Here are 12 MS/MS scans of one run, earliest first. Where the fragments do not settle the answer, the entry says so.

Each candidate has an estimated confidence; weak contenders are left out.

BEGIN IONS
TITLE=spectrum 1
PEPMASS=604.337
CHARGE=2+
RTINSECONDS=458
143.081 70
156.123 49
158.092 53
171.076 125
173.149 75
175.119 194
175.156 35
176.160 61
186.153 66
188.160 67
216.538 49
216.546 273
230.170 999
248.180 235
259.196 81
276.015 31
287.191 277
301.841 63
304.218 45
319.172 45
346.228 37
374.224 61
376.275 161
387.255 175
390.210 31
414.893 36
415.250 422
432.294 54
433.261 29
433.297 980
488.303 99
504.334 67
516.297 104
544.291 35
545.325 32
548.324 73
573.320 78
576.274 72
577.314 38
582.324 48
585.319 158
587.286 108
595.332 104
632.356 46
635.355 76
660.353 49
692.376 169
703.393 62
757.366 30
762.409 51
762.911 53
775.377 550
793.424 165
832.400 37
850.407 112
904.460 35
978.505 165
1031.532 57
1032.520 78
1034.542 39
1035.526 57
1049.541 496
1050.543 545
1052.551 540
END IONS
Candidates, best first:
1) (tmt)-GQTGSDGK(tmt) | confident, 99%
Intensity explained: 51%
Protein match: Type I collagen (A0A3G1ZIU1)
Stretches of unproven order: none
Peak assignments: 376.275: y1, 433.297: y2, 548.324: y3, 635.355: y4, 692.376: y5, 793.424: y6, 287.191: b1, 415.250: b2, 516.297: b3, 573.320: b4, 660.353: b5, 775.377: b6, 832.400: b7, 904.460: y7-NH3, 757.366: b6-H2O, 259.196: a1, 387.255: a2, 488.303: a3, 545.325: a4, 632.356: a5, 595.332: parent-H2O²⁺, 230.170: intact tag

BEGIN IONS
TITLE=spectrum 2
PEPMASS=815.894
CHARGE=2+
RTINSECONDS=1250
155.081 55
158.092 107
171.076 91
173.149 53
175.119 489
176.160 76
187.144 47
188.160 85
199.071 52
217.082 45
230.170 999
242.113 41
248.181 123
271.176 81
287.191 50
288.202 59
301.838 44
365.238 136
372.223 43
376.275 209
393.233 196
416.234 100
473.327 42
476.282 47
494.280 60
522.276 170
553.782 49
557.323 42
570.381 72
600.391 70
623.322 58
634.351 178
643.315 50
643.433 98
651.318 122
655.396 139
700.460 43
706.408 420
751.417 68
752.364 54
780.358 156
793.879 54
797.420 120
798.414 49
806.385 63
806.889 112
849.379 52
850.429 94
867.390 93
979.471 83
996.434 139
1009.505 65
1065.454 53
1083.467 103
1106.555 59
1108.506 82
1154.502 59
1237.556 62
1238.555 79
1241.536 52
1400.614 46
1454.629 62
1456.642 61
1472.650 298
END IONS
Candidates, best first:
1) (tmt)-YEEESESASTLR isolated at M+1 | confident, 99%
Intensity explained: 59%
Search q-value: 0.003
Protein match: Paramyosin (A0A286QYA2)
Stretches of unproven order: none
Peak assignments: 175.119: y1, 288.202: y2, 476.282: y4, 634.351: y6, 850.429: y8, 979.471: y9, 1108.506: y10, 1237.556: y11, 393.233: b1, 522.276: b2, 651.318: b3, 780.358: b4, 867.390: b5, 996.434: b6, 1083.467: b7, 1154.502: b8, 1241.536: b9, 158.092: y1-NH3, 271.176: y2-NH3, 372.223: y3-NH3, 849.379: b5-H2O, 1065.454: b7-H2O, 365.238: a1, 494.280: a2, 623.322: a3, 752.364: a4, 806.385: parent-H2O²⁺, 199.071: ES-H2O internal, 217.082: ES internal, 230.170: intact tag, 806.889: parent-H2O²⁺ M+1, 1238.555: y11 M+1

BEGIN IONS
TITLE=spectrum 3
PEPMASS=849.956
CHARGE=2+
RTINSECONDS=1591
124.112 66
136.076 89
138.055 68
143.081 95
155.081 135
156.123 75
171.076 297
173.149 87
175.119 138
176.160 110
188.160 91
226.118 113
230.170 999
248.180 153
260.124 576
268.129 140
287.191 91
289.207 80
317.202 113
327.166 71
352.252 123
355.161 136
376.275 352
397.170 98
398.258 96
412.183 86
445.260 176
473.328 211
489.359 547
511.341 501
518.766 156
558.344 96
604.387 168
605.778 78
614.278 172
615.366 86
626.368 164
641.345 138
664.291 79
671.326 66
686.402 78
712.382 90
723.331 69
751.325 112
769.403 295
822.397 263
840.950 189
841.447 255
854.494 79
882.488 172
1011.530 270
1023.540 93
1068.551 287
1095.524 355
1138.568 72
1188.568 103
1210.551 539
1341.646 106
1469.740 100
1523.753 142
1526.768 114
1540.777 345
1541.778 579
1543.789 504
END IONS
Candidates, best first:
1) (tmt)-SQLQASNDDLK(tmt) plus a sodium ion in place of a proton (+21.982 Da), site not determined | probable, 90%
Protein match: Paramyosin (A0A286QYA2)
Peak assignments: 376.275: y1, 489.359: y2, 604.387: y3, 317.202: b1, 445.260: b2, 558.344: b3, 686.402: b4, 1095.524: b8, 1210.551: b9, 289.207: a1, 840.950: parent-H2O²⁺, 841.447: parent-NH3²⁺, 230.170: intact tag

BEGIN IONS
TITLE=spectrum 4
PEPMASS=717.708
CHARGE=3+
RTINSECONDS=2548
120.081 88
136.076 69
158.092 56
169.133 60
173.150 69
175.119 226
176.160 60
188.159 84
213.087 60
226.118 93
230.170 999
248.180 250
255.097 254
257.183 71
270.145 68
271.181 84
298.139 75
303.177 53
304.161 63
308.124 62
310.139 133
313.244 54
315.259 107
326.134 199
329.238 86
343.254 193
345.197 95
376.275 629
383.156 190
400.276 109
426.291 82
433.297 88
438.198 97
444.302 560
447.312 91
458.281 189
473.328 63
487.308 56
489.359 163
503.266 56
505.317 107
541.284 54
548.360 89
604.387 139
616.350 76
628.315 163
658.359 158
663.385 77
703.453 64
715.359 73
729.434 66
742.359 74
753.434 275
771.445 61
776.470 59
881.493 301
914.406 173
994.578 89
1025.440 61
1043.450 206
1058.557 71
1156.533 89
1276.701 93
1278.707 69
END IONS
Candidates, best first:
1) (tmt)-LTPPDQLIEGN(deam)NSHTQR isolated at M+1 | likely, 80%
2) (tmt)-LTPPDQLIEGNN(deam)SHTQR isolated at M+1 | unlikely, 10%
Protein match: Hsp20 (hsp20, A0A165BF35)
Peak assignments for the first candidate: 175.119: y1, 303.177: y2, 541.284: y4, 628.315: y5, 742.359: y6, 914.406: y8, 1043.450: y9, 1156.533: y10, 343.254: b1, 444.302: b2, 753.434: b5, 881.493: b6, 994.578: b7, 158.092: y1-NH3, 1025.440: y9-H2O, 426.291: b2-H2O, 1276.701: b10-NH3, 315.259: a1, 310.139: PPD internal, 438.198: PPDQ internal, 230.170: intact tag

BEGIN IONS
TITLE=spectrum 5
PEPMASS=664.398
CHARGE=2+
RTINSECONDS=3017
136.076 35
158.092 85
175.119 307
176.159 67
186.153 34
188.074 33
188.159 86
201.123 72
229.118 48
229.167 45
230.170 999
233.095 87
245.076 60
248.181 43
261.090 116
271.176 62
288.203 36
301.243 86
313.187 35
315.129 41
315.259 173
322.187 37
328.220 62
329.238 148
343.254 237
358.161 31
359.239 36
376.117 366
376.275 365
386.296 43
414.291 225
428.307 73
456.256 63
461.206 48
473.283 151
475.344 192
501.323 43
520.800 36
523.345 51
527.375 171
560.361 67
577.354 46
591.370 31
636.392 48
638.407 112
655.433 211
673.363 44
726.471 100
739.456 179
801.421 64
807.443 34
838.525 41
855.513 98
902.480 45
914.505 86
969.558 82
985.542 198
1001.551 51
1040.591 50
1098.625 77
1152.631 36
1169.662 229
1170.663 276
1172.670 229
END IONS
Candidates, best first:
1) (tmt)-LALQAENALR | confident, 99%
Intensity explained: 50%
Protein match: Hemocyanin type 1 (A0A7R6RYX0)
Stretches of unproven order: none
Peak assignments: 175.119: y1, 288.203: y2, 359.239: y3, 473.283: y4, 673.363: y6, 801.421: y7, 914.505: y8, 985.542: y9, 343.254: b1, 414.291: b2, 527.375: b3, 655.433: b4, 726.471: b5, 855.513: b6, 969.558: b7, 1040.591: b8, 158.092: y1-NH3, 271.176: y2-NH3, 456.256: y4-NH3, 638.407: b4-NH3, 315.259: a1, 386.296: a2, 313.187: ALQ internal, 315.129: AEN internal, 230.170: intact tag

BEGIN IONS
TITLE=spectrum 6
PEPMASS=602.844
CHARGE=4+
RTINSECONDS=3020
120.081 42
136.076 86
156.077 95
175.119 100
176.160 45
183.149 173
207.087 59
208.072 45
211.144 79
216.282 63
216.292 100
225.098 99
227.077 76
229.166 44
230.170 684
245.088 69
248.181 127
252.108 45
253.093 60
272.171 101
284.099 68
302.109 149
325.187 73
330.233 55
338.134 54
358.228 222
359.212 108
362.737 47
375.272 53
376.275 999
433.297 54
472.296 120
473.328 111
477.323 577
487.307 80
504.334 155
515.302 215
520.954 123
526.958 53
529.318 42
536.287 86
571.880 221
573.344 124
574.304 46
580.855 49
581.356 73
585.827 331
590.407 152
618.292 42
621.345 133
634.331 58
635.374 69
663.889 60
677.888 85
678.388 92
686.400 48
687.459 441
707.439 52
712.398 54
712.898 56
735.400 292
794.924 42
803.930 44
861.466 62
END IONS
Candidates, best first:
1) (tmt)-QPLRPFSDAIN(deam)HNPITK(tmt) isolated at M+1 | probable, 90%
Intensity explained: 60%
Protein match: Hemocyanin type 2 (A0A7R6MNQ8)
Stretches of unproven order: P2-R4, P5-D8
Peak assignments: 376.275: y1, 477.323: y2, 590.407: y3, 687.459: y4, 358.228: b1, 362.737: b4²⁺, 585.827: b8²⁺, 621.345: b9²⁺, 677.888: b10²⁺, 735.400: b11²⁺, 803.930: b12²⁺, 536.287: b12³⁺, 574.304: b13³⁺, 707.439: b4-NH3, 794.924: b12-H2O²⁺, 330.233: a1, 183.149: PL-CO internal, 211.144: PL internal, 225.098: N(deam)H-CO internal, 252.108: HN internal, 253.093: N(deam)H internal, 325.187: NPI internal, 120.081: imm F, 230.170: intact tag, 678.388: b10²⁺ M+1

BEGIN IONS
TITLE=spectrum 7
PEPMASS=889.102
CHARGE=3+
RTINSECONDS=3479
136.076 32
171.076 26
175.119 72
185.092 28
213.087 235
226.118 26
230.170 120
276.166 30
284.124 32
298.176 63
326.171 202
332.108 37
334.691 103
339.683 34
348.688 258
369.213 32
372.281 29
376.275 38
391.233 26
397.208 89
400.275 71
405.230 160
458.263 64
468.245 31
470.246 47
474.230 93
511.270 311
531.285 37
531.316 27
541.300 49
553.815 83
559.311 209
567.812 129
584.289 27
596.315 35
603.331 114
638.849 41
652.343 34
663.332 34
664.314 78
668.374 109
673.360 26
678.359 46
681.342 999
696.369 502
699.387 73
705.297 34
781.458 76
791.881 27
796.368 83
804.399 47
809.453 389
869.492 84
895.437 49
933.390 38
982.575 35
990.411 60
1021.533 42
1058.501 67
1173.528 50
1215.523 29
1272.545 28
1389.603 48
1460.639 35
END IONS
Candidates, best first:
1) (tmt)-PMTHLPDLAASEDYVDPNGHTR | confident, 99%
Intensity explained: 82%
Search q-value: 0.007
Protein match: Hemocyanin type 1 (A0A7R6RYX0)
Stretches of unproven order: P1-M2, P6-D7, S11-E12, G19-H20
Peak assignments: 175.119: y1, 276.166: y2, 470.246: y4, 584.289: y5, 681.342: y6, 796.368: y7, 895.437: y8, 1058.501: y9, 1173.528: y10, 1389.603: y12, 1460.639: y13, 458.263: b2, 559.311: b3, 696.369: b4, 348.688: b4²⁺, 809.453: b5, 405.230: b5²⁺, 1021.533: b7, 511.270: b7²⁺, 567.812: b8²⁺, 603.331: b9²⁺, 638.849: b10²⁺, 804.399: b13²⁺, 663.332: y6-H2O, 664.314: y6-NH3, 541.300: b3-H2O, 678.359: b4-H2O, 339.683: b4-H2O²⁺, 673.360: b11-H2O²⁺, 531.316: a3, 668.374: a4, 781.458: a5, 185.092: PD-CO internal, 213.087: PD internal, 326.171: LPD internal, 332.108: SED internal, 397.208: PDLA internal, 468.245: PDLAA internal, 136.076: imm Y, 230.170: intact tag

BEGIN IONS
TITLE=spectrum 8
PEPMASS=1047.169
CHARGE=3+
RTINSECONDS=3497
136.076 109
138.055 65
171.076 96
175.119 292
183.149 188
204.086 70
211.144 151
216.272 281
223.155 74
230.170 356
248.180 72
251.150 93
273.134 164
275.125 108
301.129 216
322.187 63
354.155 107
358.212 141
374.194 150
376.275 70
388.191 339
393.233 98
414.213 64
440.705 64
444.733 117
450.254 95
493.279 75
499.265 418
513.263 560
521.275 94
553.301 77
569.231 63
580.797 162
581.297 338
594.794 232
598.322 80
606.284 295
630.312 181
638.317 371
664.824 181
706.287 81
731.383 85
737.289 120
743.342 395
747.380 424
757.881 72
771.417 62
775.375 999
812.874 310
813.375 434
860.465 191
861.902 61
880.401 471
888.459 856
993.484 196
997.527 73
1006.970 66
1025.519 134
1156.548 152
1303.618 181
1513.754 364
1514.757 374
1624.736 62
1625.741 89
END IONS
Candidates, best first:
1) (tmt)-YGMGHLHYASYDPIFYIHHSQTDR isolated at M+2 | confident, 99%
Intensity explained: 83%
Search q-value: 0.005
Protein match: Hemocyanin type 1 (A0A7R6RYX0)
Stretches of unproven order: S10-D12, P13-I14, S20-D23
Peak assignments: 175.119: y1, 606.284: y5, 743.342: y6, 880.401: y7, 440.705: y7²⁺, 993.484: y8, 1156.548: y9, 1303.618: y10, 1513.754: y12, 393.233: b1, 450.254: b2, 581.297: b3, 638.317: b4, 775.375: b5, 388.191: b5²⁺, 888.459: b6, 444.733: b6²⁺, 1025.519: b7, 513.263: b7²⁺, 594.794: b8²⁺, 630.312: b9²⁺, 1624.736: b12, 812.874: b12²⁺, 664.824: b10-H2O²⁺, 553.301: a3, 747.380: a5, 860.465: a6, 997.527: a7, 183.149: PI-CO internal, 211.144: PI internal, 223.155: HL-CO internal, 251.150: HL internal, 273.134: HY-CO internal, 275.125: HH internal, 301.129: HY internal, 358.212: PIF internal, 414.213: LHY internal, 521.275: PIFY internal, 771.417: PIFYIH internal, 136.076: imm Y, 230.170: intact tag, 813.375: b12²⁺ M+1, 1514.757: y12 M+1, 1625.741: b12 M+1

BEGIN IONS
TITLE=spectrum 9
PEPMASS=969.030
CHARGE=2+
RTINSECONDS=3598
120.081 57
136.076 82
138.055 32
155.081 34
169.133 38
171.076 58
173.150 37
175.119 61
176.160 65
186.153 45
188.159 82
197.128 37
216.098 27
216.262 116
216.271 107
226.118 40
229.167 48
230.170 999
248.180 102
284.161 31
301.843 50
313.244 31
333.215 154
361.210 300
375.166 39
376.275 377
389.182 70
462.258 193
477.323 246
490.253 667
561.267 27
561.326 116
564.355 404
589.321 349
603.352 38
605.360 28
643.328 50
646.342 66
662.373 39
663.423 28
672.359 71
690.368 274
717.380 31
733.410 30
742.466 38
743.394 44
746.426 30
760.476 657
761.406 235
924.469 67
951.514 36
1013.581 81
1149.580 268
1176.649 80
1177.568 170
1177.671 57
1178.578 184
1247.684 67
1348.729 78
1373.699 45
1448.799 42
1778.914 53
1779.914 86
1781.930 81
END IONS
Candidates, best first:
1) (tmt)-MEVTAYN(-nh3)GVPVSTK(tmt) | likely, 70%
Peak assignments: 376.275: y1, 477.323: y2, 564.355: y3, 663.423: y4, 760.476: y5, 1013.581: y8, 1176.649: y9, 1247.684: y10, 1348.729: y11, 361.210: b1, 490.253: b2, 589.321: b3, 690.368: b4, 761.406: b5, 924.469: b6, 1177.568: b9, 1373.699: b11, 742.466: y5-H2O, 672.359: b4-H2O, 743.394: b5-H2O, 333.215: a1, 462.258: a2, 561.326: a3, 662.373: a4, 733.410: a5, 1149.580: a9, 169.133: VP-CO internal, 197.128: VP internal, 284.161: PVS internal, 136.076: imm Y, 230.170: intact tag, 1178.578: b9 M+1

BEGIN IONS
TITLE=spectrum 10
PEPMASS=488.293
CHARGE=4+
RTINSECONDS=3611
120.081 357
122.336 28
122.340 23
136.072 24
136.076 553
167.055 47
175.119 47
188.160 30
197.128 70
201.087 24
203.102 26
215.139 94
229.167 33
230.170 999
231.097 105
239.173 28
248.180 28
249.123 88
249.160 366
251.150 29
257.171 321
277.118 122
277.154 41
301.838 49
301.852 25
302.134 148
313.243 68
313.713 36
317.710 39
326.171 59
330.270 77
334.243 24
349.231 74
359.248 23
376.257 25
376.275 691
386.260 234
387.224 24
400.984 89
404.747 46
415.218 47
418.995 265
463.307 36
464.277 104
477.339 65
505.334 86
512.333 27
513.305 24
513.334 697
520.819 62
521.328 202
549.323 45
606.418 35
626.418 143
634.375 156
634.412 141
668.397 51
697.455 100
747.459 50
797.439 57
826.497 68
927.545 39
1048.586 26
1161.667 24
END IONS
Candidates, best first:
1) LYK(tmt)FEITEALHK(tmt) | confident, 99%
Intensity explained: 82%
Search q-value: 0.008
Protein match: Hemocyanin type 1 (A0A7R6RYX0)
Stretches of unproven order: L1-Y2, F4-E5
Peak assignments: 376.275: y1, 513.334: y2, 257.171: y2²⁺, 626.418: y3, 313.713: y3²⁺, 697.455: y4, 349.231: y4²⁺, 826.497: y5, 927.545: y6, 464.277: y6²⁺, 520.819: y7²⁺, 277.154: b2, 634.412: b3, 317.710: b3²⁺, 359.248: y1-NH3, 404.747: y5-H2O²⁺, 249.160: a2, 606.418: a3, 197.128: IT-H2O internal, 201.087: EA internal, 203.102: TE-CO internal, 215.139: IT internal, 231.097: TE internal, 249.123: FE-CO internal, 251.150: LH internal, 277.118: FE internal, 302.134: TEA internal, 415.218: ITEA internal, 477.339: K(tmt)F-CO internal, 505.334: K(tmt)F internal, 521.328: YK(tmt) internal, 634.375: K(tmt)FE internal, 668.397: YK(tmt)F internal, 747.459: K(tmt)FEI internal, 797.439: YK(tmt)FE internal, 120.081: imm F, 136.076: imm Y, 230.170: intact tag

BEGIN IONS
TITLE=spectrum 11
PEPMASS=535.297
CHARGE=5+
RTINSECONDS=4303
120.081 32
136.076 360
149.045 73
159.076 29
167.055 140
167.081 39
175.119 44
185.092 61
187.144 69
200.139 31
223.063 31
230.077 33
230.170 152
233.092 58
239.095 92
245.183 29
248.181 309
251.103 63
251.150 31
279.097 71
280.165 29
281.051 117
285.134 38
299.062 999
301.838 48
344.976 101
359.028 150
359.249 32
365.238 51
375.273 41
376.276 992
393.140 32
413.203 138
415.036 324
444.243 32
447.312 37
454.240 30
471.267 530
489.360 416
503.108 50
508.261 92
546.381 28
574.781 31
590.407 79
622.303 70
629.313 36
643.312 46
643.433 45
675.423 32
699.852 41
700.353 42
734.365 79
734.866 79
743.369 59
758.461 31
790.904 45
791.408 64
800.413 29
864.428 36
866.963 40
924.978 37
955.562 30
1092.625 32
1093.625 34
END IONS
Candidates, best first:
1) (tmt)-YDNLEFHHLSIPSLDATLK(tmt) isolated at M+1 | confident, 99%
Intensity explained: 43%
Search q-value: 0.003
Protein match: Hemocyanin type 1 (A0A7R6RYX0)
Stretches of unproven order: Y1-D2, L4-E5, F6-H7, I11-A16
Peak assignments: 376.276: y1, 489.360: y2, 245.183: y2²⁺, 590.407: y3, 508.261: b2, 622.303: b3, 864.428: b5, 574.781: b7²⁺, 643.312: b8²⁺, 699.852: b9²⁺, 743.369: b10²⁺, 359.249: y1-NH3, 643.433: y4-H2O, 758.461: y5-H2O, 734.365: b10-H2O²⁺, 790.904: b11-H2O²⁺, 365.238: a1, 413.203: PSLD internal, 120.081: imm F, 136.076: imm Y, 230.170: intact tag, 700.353: b9²⁺ M+1, 734.866: b10-H2O²⁺ M+1, 791.408: b11-H2O²⁺ M+1

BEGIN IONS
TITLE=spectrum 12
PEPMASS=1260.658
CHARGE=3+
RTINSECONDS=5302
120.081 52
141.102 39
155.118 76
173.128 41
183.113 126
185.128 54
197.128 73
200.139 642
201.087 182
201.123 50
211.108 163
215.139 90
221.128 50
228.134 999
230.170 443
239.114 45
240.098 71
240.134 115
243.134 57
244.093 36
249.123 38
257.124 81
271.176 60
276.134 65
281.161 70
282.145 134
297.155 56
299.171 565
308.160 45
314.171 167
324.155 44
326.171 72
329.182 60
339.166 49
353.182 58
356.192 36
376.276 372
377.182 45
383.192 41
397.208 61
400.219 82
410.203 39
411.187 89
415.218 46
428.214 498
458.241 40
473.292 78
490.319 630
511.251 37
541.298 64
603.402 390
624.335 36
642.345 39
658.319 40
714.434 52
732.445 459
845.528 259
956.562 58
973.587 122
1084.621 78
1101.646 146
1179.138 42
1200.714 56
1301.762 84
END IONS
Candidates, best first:
1) (tmt)-AEITFQYDQVADRLEEQGGVTVQQIEINK(tmt) | probable, 90%
Intensity explained: 44%
Protein match: Paramyosin (A0A286QYA2)
Stretches of unproven order: A1-V20
Peak assignments: 376.276: y1, 490.319: y2, 603.402: y3, 732.445: y4, 845.528: y5, 973.587: y6, 1101.646: y7, 1200.714: y8, 1301.762: y9, 473.292: y2-NH3, 714.434: y4-H2O, 956.562: y6-NH3, 1084.621: y7-NH3, 299.171: QVA internal, 329.182: TVQ internal, 356.192: VQQ internal, 377.182: TFQ internal, 120.081: imm F, 230.170: intact tag

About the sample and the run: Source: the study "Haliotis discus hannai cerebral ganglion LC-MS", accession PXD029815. The sample was sourced from Haliotis discus hannai. Proteolysis was carried out with trypsin. Acquired on LTQ FT with HCD.